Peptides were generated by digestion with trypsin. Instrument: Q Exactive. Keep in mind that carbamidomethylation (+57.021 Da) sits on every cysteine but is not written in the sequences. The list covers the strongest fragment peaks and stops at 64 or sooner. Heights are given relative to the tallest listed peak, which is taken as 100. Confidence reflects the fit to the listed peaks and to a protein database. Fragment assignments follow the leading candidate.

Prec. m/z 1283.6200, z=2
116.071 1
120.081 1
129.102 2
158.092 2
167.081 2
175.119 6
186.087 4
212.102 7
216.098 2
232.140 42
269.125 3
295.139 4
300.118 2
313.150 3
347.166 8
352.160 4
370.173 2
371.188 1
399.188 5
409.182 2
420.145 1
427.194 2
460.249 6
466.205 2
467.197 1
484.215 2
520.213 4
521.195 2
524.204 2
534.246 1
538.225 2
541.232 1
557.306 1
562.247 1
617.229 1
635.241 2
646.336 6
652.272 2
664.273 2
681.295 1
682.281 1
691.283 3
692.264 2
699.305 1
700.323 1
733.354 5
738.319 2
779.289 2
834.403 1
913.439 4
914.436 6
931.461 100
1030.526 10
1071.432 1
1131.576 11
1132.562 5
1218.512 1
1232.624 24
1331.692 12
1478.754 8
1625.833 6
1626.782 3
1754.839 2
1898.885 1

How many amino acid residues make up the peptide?
Its length is 24 residues.

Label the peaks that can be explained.
- y1 +R, 175.119
- y2 +G, 232.140
- y3 +D, 347.166
- y4 +L, 460.249
- y5 +W, 646.336
- y6 +S, 733.354
- y7 +T, 834.403
- y8 +P, 931.461
- y9 +V, 1030.526
- y10 +T, 1131.576
- y11 +T, 1232.624
- y12 +V, 1331.692
- y13 +F, 1478.754
- y14 +F, 1625.833
- b2 +NA, 186.087
- y8-18, 913.439
- y8-17, 914.436
- b6-17, 538.225
- b7-17, 652.272
- b11-17, 1071.432
- b12-17, 1218.512
- a2, 158.092
- internal-PN, 212.102
- internal-NT, 216.098
- internal-GPN, 269.125
- internal-PNT-18, 295.139
- internal-PNT, 313.150
- internal-GPNT, 370.173
- internal-PNTN, 427.194
- internal-PNTNG, 484.215
- immonium F, 120.081

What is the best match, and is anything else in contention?
NAGPNTNGSQFFVTTVPTSWLDGR (very high, 99%)